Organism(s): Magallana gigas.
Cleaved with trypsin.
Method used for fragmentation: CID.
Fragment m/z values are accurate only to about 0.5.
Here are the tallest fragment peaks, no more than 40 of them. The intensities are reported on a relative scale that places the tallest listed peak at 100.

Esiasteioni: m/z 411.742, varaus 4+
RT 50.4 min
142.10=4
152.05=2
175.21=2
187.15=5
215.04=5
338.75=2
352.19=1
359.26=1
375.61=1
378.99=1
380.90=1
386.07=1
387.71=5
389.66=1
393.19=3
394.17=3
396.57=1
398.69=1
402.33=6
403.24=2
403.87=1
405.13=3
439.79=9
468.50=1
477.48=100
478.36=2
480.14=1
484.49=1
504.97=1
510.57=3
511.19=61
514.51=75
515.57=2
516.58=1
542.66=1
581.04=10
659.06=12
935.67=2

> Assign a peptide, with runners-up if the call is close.
1) LTIGVPKEIFKNER	firm

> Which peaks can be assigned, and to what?
a2+ (187.15); b2+ (215.04); y9+++ (387.71); y11+++ (439.79); y12+++ (477.48); y13+++ (511.19); y9++ (581.04); y11++ (659.06)

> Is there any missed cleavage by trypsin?
The missed-cleavage count is 2, with no cut after K7 and K11.